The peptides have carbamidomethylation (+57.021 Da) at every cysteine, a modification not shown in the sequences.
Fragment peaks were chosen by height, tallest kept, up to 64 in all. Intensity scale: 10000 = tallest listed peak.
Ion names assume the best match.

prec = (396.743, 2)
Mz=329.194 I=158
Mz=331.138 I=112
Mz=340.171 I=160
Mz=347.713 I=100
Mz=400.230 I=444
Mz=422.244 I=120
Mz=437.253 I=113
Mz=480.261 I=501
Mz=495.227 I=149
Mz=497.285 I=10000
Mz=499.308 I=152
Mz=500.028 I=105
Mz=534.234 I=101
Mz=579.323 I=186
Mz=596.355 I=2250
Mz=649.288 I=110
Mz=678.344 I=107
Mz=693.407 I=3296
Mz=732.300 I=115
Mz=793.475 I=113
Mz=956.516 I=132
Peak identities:
y3 +GPR	329.194
y4 +A	400.230
y5 +P	497.285
y6 +V	596.355
y7 +P	693.407
y5-NH3	480.261
y6-NH3	579.323
int. PVPAG	422.244
Possible identities:
1. VPVPAGPR (prob. 99%)
Molecular formula: C36H61N11O9
Bond coverage: 5 of 7
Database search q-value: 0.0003
Order not fixed by the main ion series: G6-R8

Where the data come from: Organism of origin: Phytophthora nicotianae. Experimental condition: material: zoospore flagella membrane fraction; time: zoospore stage; medium: V8 liquid medium, then 2% water agar for 7 days, zoospores released in water; extract: membrane-enriched (Mem-PER), SDS-PAGE gel band in-gel tryptic digest. Enzymatic digestion was performed using trypsin. The instrument in this experiment was timsTOF Pro.